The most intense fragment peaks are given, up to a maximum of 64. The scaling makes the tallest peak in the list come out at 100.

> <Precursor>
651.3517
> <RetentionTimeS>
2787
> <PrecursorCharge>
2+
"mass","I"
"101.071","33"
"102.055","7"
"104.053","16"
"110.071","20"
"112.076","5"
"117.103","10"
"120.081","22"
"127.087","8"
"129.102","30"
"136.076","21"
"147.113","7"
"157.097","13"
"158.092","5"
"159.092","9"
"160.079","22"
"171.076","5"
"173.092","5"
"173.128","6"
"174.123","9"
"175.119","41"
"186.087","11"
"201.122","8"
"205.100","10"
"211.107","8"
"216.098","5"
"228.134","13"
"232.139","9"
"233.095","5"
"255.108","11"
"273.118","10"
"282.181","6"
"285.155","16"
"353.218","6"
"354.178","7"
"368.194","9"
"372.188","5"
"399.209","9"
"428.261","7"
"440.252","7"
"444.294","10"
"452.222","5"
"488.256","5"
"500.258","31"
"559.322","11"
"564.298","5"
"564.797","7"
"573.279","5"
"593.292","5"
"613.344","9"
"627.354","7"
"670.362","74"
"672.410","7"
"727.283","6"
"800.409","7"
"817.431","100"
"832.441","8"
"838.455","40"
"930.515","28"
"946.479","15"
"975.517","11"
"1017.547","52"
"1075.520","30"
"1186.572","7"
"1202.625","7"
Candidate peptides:
#1 VGQSLFGITSHR (99%)
Modified residues: none
Chemical formula: C57H92N18O17
Monoisotopic mass: 1300.6888 Da
Precursor mass error: +0.0 ppm
Cleavages seen: 10 of 11
Source protein: Uncharacterized protein (DPMN_009250, A0A9D4S0F2)
Position in protein: 39-50
Residues the ladder does not order: S10-H11
Peak identities: 175.119 y(1); 399.209 y(3); 500.258 y(4); 613.344 y(5); 670.362 y(6); 817.431 y(7); 930.515 y(8); 1017.547 y(9); 1202.625 y(11); 157.097 b(2); 285.155 b(3); 372.188 b(4); 564.298 b(11)^2; 158.092 y(1)-NH3; 800.409 y(7)-NH3; 564.797 y(10)-NH3^2; 354.178 b(4)-H2O; 129.102 a(2); 173.128 int. SL-CO; 186.087 int. GQ; 201.122 int. SL; 216.098 int. QS; 255.108 int. GQS-H2O; 273.118 int. GQS; 101.071 immonium Q; 110.071 immonium H; 120.081 immonium F

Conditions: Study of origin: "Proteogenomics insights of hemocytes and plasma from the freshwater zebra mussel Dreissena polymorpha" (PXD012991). This one is from Dreissena polymorpha. The protein sample was treated with trypsin for digestion. Spectra were acquired on Q Exactive.